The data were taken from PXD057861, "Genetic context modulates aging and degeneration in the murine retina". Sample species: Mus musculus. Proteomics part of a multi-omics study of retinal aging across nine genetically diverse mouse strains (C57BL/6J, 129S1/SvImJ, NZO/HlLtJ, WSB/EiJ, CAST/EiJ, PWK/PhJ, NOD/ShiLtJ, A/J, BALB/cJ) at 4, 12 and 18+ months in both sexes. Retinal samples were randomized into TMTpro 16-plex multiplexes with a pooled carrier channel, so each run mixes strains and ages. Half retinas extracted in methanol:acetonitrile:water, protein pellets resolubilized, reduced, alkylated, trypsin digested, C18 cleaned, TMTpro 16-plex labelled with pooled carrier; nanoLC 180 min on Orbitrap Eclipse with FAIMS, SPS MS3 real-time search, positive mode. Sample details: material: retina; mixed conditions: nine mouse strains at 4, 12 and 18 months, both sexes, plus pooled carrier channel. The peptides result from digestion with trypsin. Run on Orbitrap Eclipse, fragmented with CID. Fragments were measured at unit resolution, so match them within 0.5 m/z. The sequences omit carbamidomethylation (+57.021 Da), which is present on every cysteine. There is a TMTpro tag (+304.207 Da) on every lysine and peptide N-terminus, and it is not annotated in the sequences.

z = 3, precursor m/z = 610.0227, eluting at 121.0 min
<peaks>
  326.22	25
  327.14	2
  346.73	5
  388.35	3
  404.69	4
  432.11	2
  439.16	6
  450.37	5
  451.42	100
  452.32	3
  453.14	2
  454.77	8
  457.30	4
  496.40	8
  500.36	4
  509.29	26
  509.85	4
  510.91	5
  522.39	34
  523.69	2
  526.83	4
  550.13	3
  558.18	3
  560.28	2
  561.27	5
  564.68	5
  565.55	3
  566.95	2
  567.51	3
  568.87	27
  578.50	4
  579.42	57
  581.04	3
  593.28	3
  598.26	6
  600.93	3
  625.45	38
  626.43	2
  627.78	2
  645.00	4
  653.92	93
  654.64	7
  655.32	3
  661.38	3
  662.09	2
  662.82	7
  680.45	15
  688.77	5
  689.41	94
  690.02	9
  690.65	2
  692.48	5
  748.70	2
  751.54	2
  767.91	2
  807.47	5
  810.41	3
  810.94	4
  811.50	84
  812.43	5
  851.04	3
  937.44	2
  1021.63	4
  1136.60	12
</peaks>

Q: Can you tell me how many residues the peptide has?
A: 11 residues long.

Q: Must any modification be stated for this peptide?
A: None.

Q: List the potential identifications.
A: DFIMPLDLGAK (very high, 99%)

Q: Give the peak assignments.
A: 451.42 y1; 452.32 y1 M+1; 454.77 b5^2; 509.29 y7^2; 522.39 y2; 568.87 b7^2; 579.42 y3; 625.45 b8^2; 653.92 b9^2; 680.45 b3; 689.41 b10^2; 692.48 y4; 807.47 y5; 811.50 b4; 812.43 b4 M+1; 1021.63 b6; 1136.60 b7

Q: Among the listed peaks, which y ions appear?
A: y1, y2, y3, y4, y5 and y7.

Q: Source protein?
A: D-2-hydroxyglutarate dehydrogenase, mitochondrial (D2hgdh, Q8CIM3), residues 199 to 209.